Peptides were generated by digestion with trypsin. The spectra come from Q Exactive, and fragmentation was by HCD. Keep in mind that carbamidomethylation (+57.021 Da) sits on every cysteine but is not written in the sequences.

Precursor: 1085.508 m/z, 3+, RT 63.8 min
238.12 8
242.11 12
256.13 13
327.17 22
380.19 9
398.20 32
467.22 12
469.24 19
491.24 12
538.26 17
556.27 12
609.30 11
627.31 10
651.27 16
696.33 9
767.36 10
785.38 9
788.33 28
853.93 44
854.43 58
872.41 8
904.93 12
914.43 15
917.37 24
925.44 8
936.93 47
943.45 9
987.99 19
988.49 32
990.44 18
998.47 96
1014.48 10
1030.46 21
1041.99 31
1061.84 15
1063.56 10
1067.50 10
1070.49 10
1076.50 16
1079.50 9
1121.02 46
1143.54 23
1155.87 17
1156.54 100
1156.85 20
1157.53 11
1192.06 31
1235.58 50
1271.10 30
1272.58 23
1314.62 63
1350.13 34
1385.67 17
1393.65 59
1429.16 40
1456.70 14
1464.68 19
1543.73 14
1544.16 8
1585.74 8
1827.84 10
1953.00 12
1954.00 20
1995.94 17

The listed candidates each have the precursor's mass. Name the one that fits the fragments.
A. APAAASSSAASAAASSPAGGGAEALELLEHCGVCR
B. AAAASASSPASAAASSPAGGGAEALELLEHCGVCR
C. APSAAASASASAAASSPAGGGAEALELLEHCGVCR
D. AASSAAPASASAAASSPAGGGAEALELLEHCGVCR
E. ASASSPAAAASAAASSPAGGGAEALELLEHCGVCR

It is C, APSAAASASASAAASSPAGGGAEALELLEHCGVCR. Compare the matched b and y ions: 29 for A, 24 for B, 36 for C, 28 for D and 24 for E.

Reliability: very strong, 99%
Peak labels: b3-H2O (238.12), b3 (256.13), b4 (327.17), b5-H2O (380.19), b5 (398.20), b6 (469.24), y4 (491.24), b7-H2O (538.26), b7 (556.27), b8-H2O (609.30), b8 (627.31), y5 (651.27), b9-H2O (696.33), b10 (785.38), y6 (788.33), b11 (872.41), y17++ (914.43), y7 (917.37), b12-H2O (925.44), b12 (943.45), y19++ (998.47), b13 (1014.48), y8 (1030.46), y20++ (1041.99), b14-H2O (1067.50), y21-H2O++ (1076.50), parent-H2O+++ (1079.50), y22++ (1121.02), y9 (1143.54), y23++ (1156.54), y24++ (1192.06), y25++ (1235.58), y26++ (1271.10), y10 (1272.58), y27++ (1314.62), y28++ (1350.13), y11 (1385.67), y29++ (1393.65), y30++ (1429.16), y12 (1456.70), y31++ (1464.68), y33++ (1543.73), y13 (1585.74), y17 (1827.84), y19 (1995.94)